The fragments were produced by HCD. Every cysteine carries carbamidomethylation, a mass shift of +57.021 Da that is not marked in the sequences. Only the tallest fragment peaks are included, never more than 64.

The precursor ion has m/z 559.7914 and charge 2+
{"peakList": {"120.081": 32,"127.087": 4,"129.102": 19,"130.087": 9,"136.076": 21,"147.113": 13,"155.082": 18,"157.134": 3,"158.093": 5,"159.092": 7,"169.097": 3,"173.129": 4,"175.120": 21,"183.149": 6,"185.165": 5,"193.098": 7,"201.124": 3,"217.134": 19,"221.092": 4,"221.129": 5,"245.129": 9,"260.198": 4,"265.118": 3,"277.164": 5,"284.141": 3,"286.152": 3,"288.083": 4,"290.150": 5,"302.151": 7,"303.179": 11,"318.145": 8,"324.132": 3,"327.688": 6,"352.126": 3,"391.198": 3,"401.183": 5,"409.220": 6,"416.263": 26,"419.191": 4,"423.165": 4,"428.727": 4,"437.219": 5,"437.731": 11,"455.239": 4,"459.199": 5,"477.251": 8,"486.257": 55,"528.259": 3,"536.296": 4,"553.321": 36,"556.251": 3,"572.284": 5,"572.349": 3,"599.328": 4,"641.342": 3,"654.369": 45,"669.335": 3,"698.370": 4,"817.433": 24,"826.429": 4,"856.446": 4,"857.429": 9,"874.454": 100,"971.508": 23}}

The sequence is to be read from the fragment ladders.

In neutral form, the 2+ precursor at m/z 559.7914 has a mass of 1117.568 Da.

y ions in order from the C-terminus, measured from water plus a proton (19.018):
y1 175.120: +156.102 = R
y2 303.179: +128.059 = Q
y3 416.263: +113.084 = L/I
y4 553.321: +137.058 = H
y5 654.369: +101.048 = T
y6 817.433: +163.064 = Y
y7 874.454: +57.021 = G
y8 971.508: +97.054 = P
The gap from the last y ion to the whole peptide (MH+) is 147.07, which corresponds to F

With a proton (1.007) as the starting point, the b ladder from the N-terminus reads:
b2 245.129: +244.122 = a mass that would fit F + P, or L/I + M
b3 302.151: +57.022 = G

Peptide match FPGYTHLQR; calc. mass 1117.567 Da. The steps do not tell L from I, so the letters chosen there are not shown by the ladders.

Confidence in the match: 0.99
Peak annotations: 175.120 -> y1, 303.179 -> y2, 416.263 -> y3, 553.321 -> y4, 277.164 -> y4²⁺, 654.369 -> y5, 327.688 -> y5²⁺, 817.433 -> y6, 409.220 -> y6²⁺, 874.454 -> y7, 437.731 -> y7²⁺, 971.508 -> y8, 486.257 -> y8²⁺, 245.129 -> b2, 302.151 -> b3, 158.093 -> y1-NH3, 286.152 -> y2-NH3, 536.296 -> y4-NH3, 856.446 -> y7-H2O, 857.429 -> y7-NH3, 428.727 -> y7-H2O²⁺, 477.251 -> y8-H2O²⁺, 284.141 -> b3-H2O, 217.134 -> a2, 127.087 -> int(PG-CO), 155.082 -> int(PG), 193.098 -> int(GY-CO), 221.092 -> int(GY), 265.118 -> int(YT), 318.145 -> int(PGY), 419.191 -> int(PGYT), 459.199 -> int(GYTH), 556.251 -> int(PGYTH), 669.335 -> int(PGYTHL), 120.081 -> immonium F, 136.076 -> immonium Y